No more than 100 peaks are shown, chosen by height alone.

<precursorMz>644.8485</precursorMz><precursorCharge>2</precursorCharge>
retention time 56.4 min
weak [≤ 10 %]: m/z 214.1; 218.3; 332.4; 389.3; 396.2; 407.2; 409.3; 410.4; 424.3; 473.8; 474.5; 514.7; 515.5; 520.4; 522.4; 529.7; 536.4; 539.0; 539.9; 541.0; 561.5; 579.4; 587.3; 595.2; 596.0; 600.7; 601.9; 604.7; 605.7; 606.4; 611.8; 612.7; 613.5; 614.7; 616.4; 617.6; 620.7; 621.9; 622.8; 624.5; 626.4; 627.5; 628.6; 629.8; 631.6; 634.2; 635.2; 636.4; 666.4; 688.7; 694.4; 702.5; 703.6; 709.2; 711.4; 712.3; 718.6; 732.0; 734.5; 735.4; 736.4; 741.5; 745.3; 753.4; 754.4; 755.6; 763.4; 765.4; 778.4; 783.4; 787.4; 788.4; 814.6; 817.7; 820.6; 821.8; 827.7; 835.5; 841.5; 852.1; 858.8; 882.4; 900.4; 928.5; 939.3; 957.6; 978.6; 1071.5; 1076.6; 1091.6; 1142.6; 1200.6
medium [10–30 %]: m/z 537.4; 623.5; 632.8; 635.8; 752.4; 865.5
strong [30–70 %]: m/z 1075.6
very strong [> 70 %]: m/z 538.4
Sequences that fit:
1. VNPLLESFGNAK 0.99
Mods: none
Elemental formula: C58H93N15O18
Bonds covered: 9 of 11
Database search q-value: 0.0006
Precursor neutral mass: 1287.682 Da
Residues the ladder does not order: V1-N2, P3-L4
Peak identities: y4 = 389.3 | y5 +F = 536.4 | y6 +S = 623.5 | y7 +E = 752.4 | y8 +L = 865.5 | y10 +PL = 1075.6 | y10^2 = 538.4 | b2 +VN = 214.1 | b4 +PL = 424.3 | b5 +L = 537.4 | b6 +E = 666.4 | b7 +S = 753.4 | b8 +F = 900.4 | b9 +G = 957.6 | b10 +N = 1071.5 | b11 +A = 1142.6 | y6-NH3 = 606.4 | b5-NH3 = 520.4 | b8-H2O = 882.4 | p-H2O^2 = 635.8 | y6+i = 624.5 | b7+i = 754.4 | y10+i = 1076.6

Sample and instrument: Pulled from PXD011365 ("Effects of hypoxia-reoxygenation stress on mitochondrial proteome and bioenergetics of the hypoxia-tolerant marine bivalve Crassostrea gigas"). The analysed material came from Magallana gigas. Recorded for this sample: material: gill mitochondria. The proteins were cleaved with trypsin. Fragmentation = CID. MS2 resolution: low (0.5 m/z tolerance).